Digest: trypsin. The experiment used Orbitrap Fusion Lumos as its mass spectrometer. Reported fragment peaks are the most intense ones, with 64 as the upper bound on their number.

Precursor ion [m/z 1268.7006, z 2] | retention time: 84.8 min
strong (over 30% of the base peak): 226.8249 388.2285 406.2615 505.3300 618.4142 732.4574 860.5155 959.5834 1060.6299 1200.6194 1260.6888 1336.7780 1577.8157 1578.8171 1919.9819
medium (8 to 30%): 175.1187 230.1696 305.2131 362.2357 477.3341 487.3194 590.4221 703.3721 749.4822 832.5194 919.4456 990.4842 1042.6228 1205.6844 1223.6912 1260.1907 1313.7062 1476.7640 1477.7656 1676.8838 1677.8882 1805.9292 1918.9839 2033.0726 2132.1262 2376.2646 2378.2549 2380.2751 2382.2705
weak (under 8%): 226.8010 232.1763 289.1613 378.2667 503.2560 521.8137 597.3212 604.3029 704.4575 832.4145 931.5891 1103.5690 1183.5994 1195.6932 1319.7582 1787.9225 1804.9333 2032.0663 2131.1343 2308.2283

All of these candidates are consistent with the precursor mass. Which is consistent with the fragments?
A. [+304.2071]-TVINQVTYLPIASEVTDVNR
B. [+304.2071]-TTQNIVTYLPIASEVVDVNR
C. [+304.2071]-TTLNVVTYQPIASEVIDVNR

Select A ([+304.2071]-TVINQVTYLPIASEVTDVNR). Counting the matched b and y ions gives 28 for A, 6 for B and 6 for C.

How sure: 0.99
Peak assignments: y1+ (175.1187); y2+ (289.1613); intact tag (305.2131); a1+ (378.2667); y3+ (388.2285); b1+ (406.2615); a2+ (477.3341); b2-H2O+ (487.3194); y4+ (503.2560); b2+ (505.3300); a3+ (590.4221); internal PIASEV (597.3212); y5+ (604.3029); b3+ (618.4142); y6+ (703.3721); a4+ (704.4575); b4+ (732.4574); y7+ (832.4145); a5+ (832.5194); b5+ (860.5155); y8+ (919.4456); a6+ (931.5891); b6+ (959.5834); y9+ (990.4842); b7-H2O+ (1042.6228); b7+ (1060.6299); y10+ (1103.5690); y11-NH3+ (1183.5994); a8+ (1195.6932); y11+ (1200.6194); b8-H2O+ (1205.6844); b8+ (1223.6912); prec-NH3++ (1260.1907); prec-NH3++ 13C (1260.6888); y12+ (1313.7062); b9-NH3+ (1319.7582); b9+ (1336.7780); y13+ (1476.7640); y13+ 13C (1477.7656); y14+ (1577.8157); y14+ 13C (1578.8171); y15+ (1676.8838); y16-NH3+ (1787.9225); y16+ (1804.9333); y17+ (1918.9839); y18+ (2032.0663); y19+ (2131.1343); b17-NH3+ (2132.1262)